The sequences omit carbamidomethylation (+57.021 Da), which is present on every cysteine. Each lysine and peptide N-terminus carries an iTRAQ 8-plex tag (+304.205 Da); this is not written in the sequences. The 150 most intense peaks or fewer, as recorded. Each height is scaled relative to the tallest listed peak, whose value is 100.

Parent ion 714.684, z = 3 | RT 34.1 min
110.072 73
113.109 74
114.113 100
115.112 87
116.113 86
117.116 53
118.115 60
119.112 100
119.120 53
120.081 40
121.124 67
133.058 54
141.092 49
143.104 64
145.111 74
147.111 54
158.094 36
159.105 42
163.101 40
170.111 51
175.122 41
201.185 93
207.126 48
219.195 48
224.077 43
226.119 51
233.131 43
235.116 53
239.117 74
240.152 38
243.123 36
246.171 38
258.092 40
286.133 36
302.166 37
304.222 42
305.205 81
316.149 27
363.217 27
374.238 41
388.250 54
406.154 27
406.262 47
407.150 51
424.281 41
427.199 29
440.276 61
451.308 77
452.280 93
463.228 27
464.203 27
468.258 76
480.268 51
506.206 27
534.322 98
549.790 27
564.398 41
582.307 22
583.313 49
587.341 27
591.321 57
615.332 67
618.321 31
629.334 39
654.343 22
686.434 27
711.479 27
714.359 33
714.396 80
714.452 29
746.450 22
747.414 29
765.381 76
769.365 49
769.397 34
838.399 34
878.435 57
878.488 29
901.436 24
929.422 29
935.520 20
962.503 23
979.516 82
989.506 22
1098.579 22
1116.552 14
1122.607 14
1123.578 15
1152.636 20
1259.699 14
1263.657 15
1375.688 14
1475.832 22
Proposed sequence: FMADCPHTIGVEFGTR, probability 0.99
Mods: only the fixed ones
Molecular formula: C87[13C]7H144N25[15N]O27S2
Share of listed intensity explained: 31%
Backbone bonds with an ion: 8 of 15
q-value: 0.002
Protein: Ras-related protein Rab-14 (Rab14, P61107)
Stretches of unproven order: A3-D4, P6-H7, G10-T15
Interpreted peaks: H immonium = 110.072 | reporter = 113.109 | reporter = 114.113 | reporter = 115.112 | reporter = 116.113 | reporter = 117.116 | reporter = 118.115 | reporter = 119.112 | reporter = 119.120 | y1-17 = 158.094 | y1 = 175.122 | a1 = 424.281 | b1 = 452.280 | y4-17 = 463.228 | y10-18^2 = 549.790 | b2 = 583.313 | y7 = 765.381 | b4 = 769.397 | y8 = 878.488 | b5 = 929.422 | y9-17 = 962.503 | y9 = 979.516 | y10-18 = 1098.579

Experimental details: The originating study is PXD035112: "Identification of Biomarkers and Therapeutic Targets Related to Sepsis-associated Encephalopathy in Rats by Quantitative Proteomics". The sample is from Rattus norvegicus. Recorded for this sample: strain: Sprague-Dawley; material: whole brain tissue; time: 24 h after surgery; mixed groups: cecal ligation and puncture sepsis and sham surgery. The protein sample was treated with trypsin for digestion. The mass spectrometer was TripleTOF 5600.